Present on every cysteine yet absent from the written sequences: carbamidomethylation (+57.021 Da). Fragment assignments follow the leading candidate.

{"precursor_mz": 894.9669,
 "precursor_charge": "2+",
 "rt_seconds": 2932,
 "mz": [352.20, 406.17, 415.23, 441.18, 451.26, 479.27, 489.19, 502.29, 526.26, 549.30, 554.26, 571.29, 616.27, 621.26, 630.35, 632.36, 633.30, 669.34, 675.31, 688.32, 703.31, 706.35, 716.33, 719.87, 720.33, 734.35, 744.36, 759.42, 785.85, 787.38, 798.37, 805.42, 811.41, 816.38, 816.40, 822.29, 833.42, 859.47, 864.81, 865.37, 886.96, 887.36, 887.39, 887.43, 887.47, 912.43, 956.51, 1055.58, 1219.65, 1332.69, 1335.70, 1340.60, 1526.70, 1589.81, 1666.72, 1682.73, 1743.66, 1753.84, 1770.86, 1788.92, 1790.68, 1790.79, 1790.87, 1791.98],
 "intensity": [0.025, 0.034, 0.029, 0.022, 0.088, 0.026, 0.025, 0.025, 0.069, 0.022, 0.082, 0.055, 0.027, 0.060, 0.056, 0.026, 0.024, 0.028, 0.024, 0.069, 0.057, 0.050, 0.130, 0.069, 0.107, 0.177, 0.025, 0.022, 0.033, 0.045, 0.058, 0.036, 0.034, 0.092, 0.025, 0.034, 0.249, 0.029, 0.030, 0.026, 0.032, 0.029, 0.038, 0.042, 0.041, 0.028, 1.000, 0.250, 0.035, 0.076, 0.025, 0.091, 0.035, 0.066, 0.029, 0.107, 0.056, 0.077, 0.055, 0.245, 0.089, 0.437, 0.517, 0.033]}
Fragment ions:
502.29  y4
630.35  y5 +Q
859.47  y7 +TQ
956.51  y8 +P
1055.58  y9 +V
1332.69  y11 +NY
571.29  b5
734.35  b6 +Y
833.42  b7 +V
554.26  b5-NH3
716.33  b6-H2O
816.38  b7-NH3
706.35  a6
805.42  a7
1788.92  p
Ranking:
1. ISQQNYVPTQQDVLR (99%)
Formula: C77H125N23O26 | Error: +1.5 ppm | Intensity explained: 46%

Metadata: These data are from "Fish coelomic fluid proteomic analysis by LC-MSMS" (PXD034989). Enzyme used for proteolysis: trypsin. The spectra were recorded on timsTOF Pro.